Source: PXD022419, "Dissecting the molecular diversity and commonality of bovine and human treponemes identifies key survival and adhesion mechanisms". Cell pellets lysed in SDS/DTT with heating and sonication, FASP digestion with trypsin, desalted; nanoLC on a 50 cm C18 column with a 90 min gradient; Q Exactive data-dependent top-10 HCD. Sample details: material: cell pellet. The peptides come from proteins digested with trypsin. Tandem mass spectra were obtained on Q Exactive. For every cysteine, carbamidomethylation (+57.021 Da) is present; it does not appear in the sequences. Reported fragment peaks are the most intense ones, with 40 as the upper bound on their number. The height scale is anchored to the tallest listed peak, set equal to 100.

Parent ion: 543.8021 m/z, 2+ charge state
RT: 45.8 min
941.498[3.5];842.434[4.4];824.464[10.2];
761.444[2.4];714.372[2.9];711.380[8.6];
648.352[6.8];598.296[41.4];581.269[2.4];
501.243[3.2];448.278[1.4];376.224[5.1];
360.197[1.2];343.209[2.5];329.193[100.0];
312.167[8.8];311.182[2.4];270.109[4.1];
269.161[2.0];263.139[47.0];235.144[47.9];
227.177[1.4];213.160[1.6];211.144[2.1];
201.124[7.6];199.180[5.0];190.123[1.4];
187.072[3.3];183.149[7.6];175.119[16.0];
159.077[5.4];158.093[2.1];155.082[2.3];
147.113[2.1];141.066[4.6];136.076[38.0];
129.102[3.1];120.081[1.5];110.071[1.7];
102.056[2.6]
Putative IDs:
#1 YVILPGDPGR (0.99)
Mods: none
Elemental formula: C50H79N13O14
Calculated mass: 1085.5869 Da
Precursor mass error: +2.5 ppm
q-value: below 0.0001
From protein: Uridine phosphorylase (udp, A0A0B7GXK4)
Neutral mass: 1085.590 Da
Residues the ladder does not order: Y1-V2, G6-D7, P8-G9
Matched peaks: immonium Y = 136.076 | PG internal = 155.082 | y1-NH3 = 158.093 | y1 = 175.119 | LP-CO internal = 183.149 | IL-CO internal = 199.180 | LP internal = 211.144 | VI internal = 213.160 | IL internal = 227.177 | a2 = 235.144 | b2 = 263.139 | PGD internal = 270.109 | y3-H2O = 311.182 | y3-NH3 = 312.167 | y3 = 329.193 | b3 = 376.224 | y5 = 501.243 | y6-NH3 = 581.269 | y6 = 598.296 | y7 = 711.380 | y8 = 824.464